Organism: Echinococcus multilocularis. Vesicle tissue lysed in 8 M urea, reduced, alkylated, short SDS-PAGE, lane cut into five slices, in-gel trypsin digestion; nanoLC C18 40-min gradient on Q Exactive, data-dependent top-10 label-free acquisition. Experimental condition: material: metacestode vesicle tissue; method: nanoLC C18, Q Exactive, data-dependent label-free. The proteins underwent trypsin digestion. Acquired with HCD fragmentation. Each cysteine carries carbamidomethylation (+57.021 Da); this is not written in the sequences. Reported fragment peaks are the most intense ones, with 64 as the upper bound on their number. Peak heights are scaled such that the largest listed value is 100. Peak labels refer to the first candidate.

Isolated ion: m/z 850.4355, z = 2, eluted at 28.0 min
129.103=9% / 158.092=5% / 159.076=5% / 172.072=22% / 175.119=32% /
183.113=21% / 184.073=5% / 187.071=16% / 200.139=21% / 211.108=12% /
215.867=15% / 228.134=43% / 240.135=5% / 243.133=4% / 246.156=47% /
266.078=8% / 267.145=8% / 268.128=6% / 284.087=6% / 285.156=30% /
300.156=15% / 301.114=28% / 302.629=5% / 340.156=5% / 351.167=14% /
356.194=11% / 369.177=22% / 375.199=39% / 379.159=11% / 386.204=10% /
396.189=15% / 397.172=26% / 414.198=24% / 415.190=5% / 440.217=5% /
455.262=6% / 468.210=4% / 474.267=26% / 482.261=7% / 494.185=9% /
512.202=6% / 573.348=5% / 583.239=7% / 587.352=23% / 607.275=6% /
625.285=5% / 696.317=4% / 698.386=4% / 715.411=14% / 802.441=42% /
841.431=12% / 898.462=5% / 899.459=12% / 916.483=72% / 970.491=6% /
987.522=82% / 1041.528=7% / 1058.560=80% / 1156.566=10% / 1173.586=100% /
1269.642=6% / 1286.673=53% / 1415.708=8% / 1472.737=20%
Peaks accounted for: 158.092 = y1-NH3 | 159.076 = GE-CO internal | 172.072 = NG internal | 175.119 = y1 | 187.071 = GE internal | 200.139 = a2 | 211.108 = b2-NH3 | 228.134 = b2 | 243.133 = EL internal | 246.156 = y2 | 267.145 = b3-H2O | 268.128 = b3-NH3 | 285.156 = b3 | 300.156 = GEL internal | 301.114 = NGE internal | 375.199 = y3 | 386.204 = a4 | 396.189 = b4-H2O | 397.172 = b4-NH3 | 414.198 = b4 | 474.267 = y4 | 587.352 = y5 | 625.285 = b6-NH3 | 696.317 = b7-NH3 | 698.386 = y6-NH3 | 715.411 = y6 | 802.441 = y7 | 841.431 = precursor-H2O^2 | 899.459 = y8-NH3 | 916.483 = y8 | 970.491 = y9-NH3 | 987.522 = y9 | 1041.528 = y10-NH3 | 1058.560 = y10 | 1156.566 = y11-NH3 | 1173.586 = y11 | 1269.642 = y12-NH3 | 1286.673 = y12 | 1415.708 = y13 | 1472.737 = y14
Candidate: LNGELDAANSQLVEAR
Estimated probability: 99%
Mods: none
Monoisotopic mass: 1698.8537 Da
Precursor mass error: +1.6 ppm
Intensity explained: 83%
From protein: Nonmuscle myosin II heavy chain (EmuJ_000250300, A0A087W258)
Protein positions: 447-462
Measured neutral mass: 1698.856 Da
Stretches of unproven order: L1-N2